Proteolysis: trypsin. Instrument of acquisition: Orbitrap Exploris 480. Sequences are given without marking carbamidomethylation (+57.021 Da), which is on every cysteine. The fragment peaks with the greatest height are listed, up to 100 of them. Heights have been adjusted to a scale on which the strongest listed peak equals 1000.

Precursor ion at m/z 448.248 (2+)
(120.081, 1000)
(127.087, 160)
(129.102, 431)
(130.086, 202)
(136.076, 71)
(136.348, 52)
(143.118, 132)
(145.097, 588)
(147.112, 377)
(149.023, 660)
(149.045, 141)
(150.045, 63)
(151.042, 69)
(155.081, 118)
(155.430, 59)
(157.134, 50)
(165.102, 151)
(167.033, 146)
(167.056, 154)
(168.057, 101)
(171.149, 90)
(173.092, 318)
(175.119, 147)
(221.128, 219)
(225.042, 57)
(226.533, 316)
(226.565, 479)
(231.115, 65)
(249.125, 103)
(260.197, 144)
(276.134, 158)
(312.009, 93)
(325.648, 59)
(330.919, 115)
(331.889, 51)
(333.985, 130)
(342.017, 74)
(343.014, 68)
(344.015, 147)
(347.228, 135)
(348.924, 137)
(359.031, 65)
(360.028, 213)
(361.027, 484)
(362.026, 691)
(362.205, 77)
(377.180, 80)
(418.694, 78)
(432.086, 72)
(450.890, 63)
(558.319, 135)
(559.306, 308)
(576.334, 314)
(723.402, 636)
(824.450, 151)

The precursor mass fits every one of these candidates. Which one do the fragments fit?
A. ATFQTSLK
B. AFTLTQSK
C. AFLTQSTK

Option A: ATFQTSLK. The number of matched b and y ions is 8 for A, 4 for B and 2 for C.

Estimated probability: 99%
Identified fragments: 120.081 is imm F; 723.402 is y6; 145.097 is a2; 129.102 is y1-H2O; 147.112 is y1; 173.092 is b2; 576.334 is y5; 559.306 is y5-NH3; 221.128 is internal TF-CO; 130.086 is y1-NH3; 276.134 is internal FQ; 824.450 is y7; 260.197 is y2; 347.228 is y3; 558.319 is y5-H2O; 155.081 is b2-H2O; 249.125 is internal TF; 377.180 is internal TFQ; 362.205 is y6^2